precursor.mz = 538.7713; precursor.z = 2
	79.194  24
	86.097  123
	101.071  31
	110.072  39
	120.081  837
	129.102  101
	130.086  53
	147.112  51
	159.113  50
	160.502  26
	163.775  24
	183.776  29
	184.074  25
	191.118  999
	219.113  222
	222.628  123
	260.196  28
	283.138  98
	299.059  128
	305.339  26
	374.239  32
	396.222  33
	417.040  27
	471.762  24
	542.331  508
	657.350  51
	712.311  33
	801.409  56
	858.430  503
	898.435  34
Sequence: AFGGSDPANIK
Est. probability: 0.99
Modified residues: none
Molecular formula: C47H73N13O16
Theoretical neutral mass: 1075.5298 Da
Error: -1.6 ppm
Share of listed intensity explained: 85%
Backbone bonds with an ion: 7 of 10
Neutral mass: 1075.528 Da
Order taken from the database: A1-F2, G4-S5, P7-A8
Fragment assignments: 86.097 (imm. L/I), 120.081 (imm. F), 129.102 (y1-18), 130.086 (y1-17), 147.112 (y1), 191.118 (a2), 219.113 (b2), 260.196 (y2), 283.138 (int PAN), 374.239 (y3), 396.222 (int PANI), 542.331 (y5), 657.350 (y6), 801.409 (y8), 858.430 (y9)

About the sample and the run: In terms of species, the sample is from Verticillium dahliae JR2. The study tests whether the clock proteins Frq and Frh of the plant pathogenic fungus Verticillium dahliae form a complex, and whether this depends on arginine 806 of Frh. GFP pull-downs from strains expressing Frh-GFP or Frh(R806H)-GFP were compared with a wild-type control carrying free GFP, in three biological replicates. Sample conditions: strain: JR2; material: mycelium; medium: simulated xylem medium; time: 2 days; extract: GFP pull-down eluate. Protease for the digest: trypsin. For these measurements the instrument was Q Exactive HF. Charge deconvolution was applied to those fragments whose charge was readable.